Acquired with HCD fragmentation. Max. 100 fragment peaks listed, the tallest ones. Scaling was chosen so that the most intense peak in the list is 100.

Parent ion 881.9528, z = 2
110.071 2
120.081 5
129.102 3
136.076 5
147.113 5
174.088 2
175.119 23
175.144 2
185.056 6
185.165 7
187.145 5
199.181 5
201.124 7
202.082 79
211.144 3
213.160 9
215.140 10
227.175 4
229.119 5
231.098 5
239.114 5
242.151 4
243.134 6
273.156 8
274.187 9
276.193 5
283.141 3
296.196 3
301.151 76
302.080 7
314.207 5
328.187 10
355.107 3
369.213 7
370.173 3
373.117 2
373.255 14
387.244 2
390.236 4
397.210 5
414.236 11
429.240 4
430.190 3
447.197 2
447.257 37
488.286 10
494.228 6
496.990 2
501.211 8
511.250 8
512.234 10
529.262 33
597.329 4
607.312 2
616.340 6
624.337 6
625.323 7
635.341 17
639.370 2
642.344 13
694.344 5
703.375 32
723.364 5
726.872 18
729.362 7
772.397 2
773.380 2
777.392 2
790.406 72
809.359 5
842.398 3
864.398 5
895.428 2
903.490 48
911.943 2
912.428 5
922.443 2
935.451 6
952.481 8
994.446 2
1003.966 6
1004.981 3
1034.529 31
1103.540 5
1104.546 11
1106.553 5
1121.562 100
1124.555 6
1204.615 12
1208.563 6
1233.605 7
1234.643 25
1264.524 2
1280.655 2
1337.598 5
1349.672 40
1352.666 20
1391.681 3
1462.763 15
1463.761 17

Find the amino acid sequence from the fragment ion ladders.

With a charge of 2+, the precursor at m/z 881.9528 amounts to 1761.891 Da as a neutral molecule.

y ions, from the C-terminus, starting at water plus a proton (19.018):
y1 175.119: +156.101 = R
y2 274.187: +99.068 = V
y3 373.255: +99.068 = V
y4 488.286: +115.031 = D
y5 616.340: +128.054 = Q
y6 703.375: +87.035 = S
y7 790.406: +87.031 = S
y8 903.490: +113.084 = L/I
y9 1034.529: +131.039 = M
y10 1121.562: +87.033 = S
y11 1234.643: +113.081 = L/I
y12 1349.672: +115.029 = D
y13 1462.763: +113.091 = L/I
MH+ exceeds the last y ion by 300.14, corresponding to possibly H + Y, or N + W (order not shown)

Series: b; read from: N-terminus; start: a proton (1.007):
b2 202.082: +201.075 = possibly N + S (order not shown)
b3 301.151: +99.069 = V
b4 414.236: +113.085 = L/I
b5 529.262: +115.026 = D
b6 642.344: +113.082 = L/I

These singly charged ions give only part of the sequence: [201.075]VLDLSMLSSQDVVR. L is written for L/I.

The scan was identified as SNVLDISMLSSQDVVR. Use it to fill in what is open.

SN accounts for the 201.075 gap (calc. 201.075).
Its calculated mass is 1761.893 Da, and the precursor gives 1761.891.

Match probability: 0.99
Annotation: y(1) = 175.119; y(2) = 274.187; y(3) = 373.255; y(4) = 488.286; y(5) = 616.340; y(6) = 703.375; y(7) = 790.406; y(8) = 903.490; y(9) = 1034.529; y(10) = 1121.562; y(11) = 1234.643; y(12) = 1349.672; y(13) = 1462.763; b(2) = 202.082; b(3) = 301.151; b(4) = 414.236; b(5) = 529.262; b(6) = 642.344; y(7)-H2O = 772.397; y(7)-NH3 = 773.380; y(10)-NH3 = 1104.546; y(13)-NH3(2+) = 723.364; b(2)-NH3 = 185.056; b(3)-H2O = 283.141; b(4)-NH3 = 397.210; b(5)-H2O = 511.250; b(5)-NH3 = 512.234; b(6)-H2O = 624.337; b(6)-NH3 = 625.323; a(2) = 174.088; a(3) = 273.156; VL-CO internal = 185.165; IS internal = 201.124; VL internal = 213.160; LD internal = 229.119; VLD internal = 328.187; y(13) M+1 = 1463.761